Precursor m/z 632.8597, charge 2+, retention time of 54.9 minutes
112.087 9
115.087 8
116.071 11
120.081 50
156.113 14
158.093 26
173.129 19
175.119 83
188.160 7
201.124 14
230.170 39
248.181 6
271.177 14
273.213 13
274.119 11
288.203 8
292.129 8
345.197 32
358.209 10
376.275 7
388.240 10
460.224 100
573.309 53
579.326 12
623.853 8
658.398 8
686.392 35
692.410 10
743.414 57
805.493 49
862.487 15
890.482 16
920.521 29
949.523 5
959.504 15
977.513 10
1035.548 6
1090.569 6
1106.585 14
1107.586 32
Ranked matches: {"(tmt)-DDLLGFSLR": "very strong, 99%"}
PTMs: a TMT 6/10/11-plex tag on the N-terminus; Molecular formula: C54[13C]4H94N13[15N]O17; Calculated mass: 1263.7026 Da; Mass error: +1.8 ppm; Matched intensity: 85%; Bond coverage: 8 of 8; Taxon: Mus musculus; Observed mass: 1263.705 Da
Fragment matches: {"460.22": "b2", "175.12": "y1", "743.41": "b5", "573.31": "b3", "120.08": "immonium F", "805.49": "y7", "230.17": "whole tag", "686.39": "b4", "345.20": "b1", "920.52": "y8", "158.09": "y1-17", "173.13": "int(SL-28)", "890.48": "b6", "959.50": "b7-18", "862.49": "a6", "201.12": "int(SL)", "271.18": "y2-17", "579.33": "y5", "274.12": "int(GFS-18)", "977.51": "b7", "358.21": "y3-17", "692.41": "y6", "112.09": "immonium R-17", "623.85": "prec-18^2", "292.13": "int(GFS)", "288.20": "y2", "658.40": "a4", "949.52": "a7"}

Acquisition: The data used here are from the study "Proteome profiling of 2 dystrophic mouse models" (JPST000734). The biological source of the sample is Mus musculus. Cleaved with trypsin. These are HCD spectra acquired on Q Exactive.